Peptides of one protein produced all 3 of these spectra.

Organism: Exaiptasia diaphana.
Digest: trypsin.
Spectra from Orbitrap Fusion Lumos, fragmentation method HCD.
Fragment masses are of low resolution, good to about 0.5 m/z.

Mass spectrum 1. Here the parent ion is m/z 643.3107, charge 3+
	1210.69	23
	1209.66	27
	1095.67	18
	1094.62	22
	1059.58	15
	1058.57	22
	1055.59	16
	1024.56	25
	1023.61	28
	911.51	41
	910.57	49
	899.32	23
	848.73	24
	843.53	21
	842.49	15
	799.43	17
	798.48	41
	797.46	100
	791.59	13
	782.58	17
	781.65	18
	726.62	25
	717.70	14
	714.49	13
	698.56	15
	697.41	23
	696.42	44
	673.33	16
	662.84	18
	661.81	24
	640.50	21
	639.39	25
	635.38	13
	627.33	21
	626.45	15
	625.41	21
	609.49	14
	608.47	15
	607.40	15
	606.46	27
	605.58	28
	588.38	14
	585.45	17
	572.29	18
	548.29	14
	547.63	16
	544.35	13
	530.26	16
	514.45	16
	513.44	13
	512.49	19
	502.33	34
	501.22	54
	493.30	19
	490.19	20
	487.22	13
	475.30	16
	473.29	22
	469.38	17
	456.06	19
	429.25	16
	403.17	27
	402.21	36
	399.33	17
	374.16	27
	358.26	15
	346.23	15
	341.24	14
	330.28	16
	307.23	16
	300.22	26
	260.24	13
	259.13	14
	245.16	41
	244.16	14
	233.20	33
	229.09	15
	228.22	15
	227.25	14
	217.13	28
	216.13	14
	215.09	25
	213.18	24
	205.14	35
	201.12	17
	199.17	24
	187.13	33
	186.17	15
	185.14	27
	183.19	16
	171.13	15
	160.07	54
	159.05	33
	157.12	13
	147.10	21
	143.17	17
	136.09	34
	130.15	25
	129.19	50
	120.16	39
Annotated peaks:
- y1-H2O, 157.12
- a2, 205.14
- b2-H2O, 215.09
- b2, 233.20
- y8++, 456.06
- y4, 502.33
- y9++, 512.49
- y11++, 605.58
- y5, 639.39
- y6, 696.42
- y6 isotope, 697.41
- y13++, 726.62
- y7, 797.46
- y7 isotope, 798.48
- y15++, 848.73
- y8, 910.57
- y9, 1023.61
- y10, 1094.62
- y10 isotope, 1095.67
- y11, 1209.66
- y11 isotope, 1210.69
Sequence: MTDEEIDALITGHVNNR
Assignment confidence: almost certain, 99%

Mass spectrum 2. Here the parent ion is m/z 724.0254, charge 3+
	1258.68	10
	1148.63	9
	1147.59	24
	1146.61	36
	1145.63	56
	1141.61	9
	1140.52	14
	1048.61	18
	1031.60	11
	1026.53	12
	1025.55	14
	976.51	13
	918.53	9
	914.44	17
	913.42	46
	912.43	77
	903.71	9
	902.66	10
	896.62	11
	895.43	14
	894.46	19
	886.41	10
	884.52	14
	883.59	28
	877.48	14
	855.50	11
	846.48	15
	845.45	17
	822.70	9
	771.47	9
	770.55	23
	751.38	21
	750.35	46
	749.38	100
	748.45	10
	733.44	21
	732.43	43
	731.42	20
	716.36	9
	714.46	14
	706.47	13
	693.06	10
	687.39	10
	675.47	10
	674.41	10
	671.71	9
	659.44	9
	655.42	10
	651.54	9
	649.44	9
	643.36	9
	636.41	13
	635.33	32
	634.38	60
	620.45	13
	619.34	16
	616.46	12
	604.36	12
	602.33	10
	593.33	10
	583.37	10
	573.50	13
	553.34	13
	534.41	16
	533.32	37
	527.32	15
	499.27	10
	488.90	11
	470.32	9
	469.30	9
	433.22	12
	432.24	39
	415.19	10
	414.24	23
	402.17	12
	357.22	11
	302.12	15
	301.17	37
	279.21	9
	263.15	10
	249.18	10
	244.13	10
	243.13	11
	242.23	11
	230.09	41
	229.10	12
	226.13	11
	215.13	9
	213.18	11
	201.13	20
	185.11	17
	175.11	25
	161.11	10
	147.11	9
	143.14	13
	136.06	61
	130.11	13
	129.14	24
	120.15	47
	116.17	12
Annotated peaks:
- Imm-F, 120.15
- Imm-Y, 136.06
- y1, 175.11
- b2, 230.09
- b3, 301.17
- y3-H2O, 357.22
- b4, 414.24
- y4, 432.24
- y4 isotope, 433.22
- b5, 527.32
- y5, 533.32
- y5 isotope, 534.41
- b10++, 573.50
- y6, 634.38
- y6 isotope, 635.33
- b6, 655.42
- y7-H2O, 731.42
- y7, 749.38
- y7 isotope, 750.35
- y14++, 822.70
- a8, 855.50
- b8, 883.59
- b8 isotope, 884.52
- y8-H2O, 894.46
- y8, 912.43
- y8 isotope, 913.42
- y9, 1025.55
- y10, 1140.52
- y10 isotope, 1141.61
- b10, 1145.63
- b10 isotope, 1146.61
- b11, 1258.68
Sequence: DNALLKDIFDLYDTTGAER
Assignment confidence: almost certain, 99%

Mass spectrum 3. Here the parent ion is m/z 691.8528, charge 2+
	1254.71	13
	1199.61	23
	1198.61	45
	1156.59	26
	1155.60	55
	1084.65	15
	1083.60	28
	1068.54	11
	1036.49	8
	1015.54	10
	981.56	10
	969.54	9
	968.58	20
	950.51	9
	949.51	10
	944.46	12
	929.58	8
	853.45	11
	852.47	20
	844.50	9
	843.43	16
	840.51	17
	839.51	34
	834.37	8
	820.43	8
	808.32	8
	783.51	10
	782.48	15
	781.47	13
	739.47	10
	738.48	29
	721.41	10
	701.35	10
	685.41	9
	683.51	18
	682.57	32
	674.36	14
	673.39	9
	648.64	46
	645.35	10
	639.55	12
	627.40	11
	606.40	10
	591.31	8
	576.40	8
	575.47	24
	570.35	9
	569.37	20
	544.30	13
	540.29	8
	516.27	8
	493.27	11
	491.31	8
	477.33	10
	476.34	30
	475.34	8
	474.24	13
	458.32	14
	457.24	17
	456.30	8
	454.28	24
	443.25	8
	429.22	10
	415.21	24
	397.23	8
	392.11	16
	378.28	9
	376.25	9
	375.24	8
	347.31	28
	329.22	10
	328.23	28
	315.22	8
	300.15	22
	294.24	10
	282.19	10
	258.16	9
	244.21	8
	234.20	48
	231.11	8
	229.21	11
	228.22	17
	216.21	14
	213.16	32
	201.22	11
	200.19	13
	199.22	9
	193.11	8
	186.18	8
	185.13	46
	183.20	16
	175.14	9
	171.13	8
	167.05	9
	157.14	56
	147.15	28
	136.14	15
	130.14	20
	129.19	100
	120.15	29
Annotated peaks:
- Imm-F, 120.15
- y1-H2O, 129.19
- y1, 147.15
- a2, 200.19
- b2, 228.22
- y2, 294.24
- b3, 315.22
- y3, 454.28
- b9-H2O++, 456.30
- y8++, 491.31
- y4, 569.37
- y4 isotope, 570.35
- b7, 701.35
- y6, 781.47
- y7, 852.47
- y7 isotope, 853.45
- b9, 929.58
- y8, 981.56
- y9, 1068.54
- y10, 1155.60
- y10 isotope, 1156.59
- y11, 1254.71
Sequence: KVSSEAVIDC(+57.02)FK
Assignment confidence: almost certain, 99%

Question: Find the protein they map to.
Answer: EF-hand domain-containing protein (A0A913XLK2).

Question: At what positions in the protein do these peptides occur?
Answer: DNALLKDIFDLYDTTGAER (10-28), KVSSEAVIDCFK (84-95), MTDEEIDALITGHVNNR (121-137).

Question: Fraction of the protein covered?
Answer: In residues: 48 of 154, or 31%.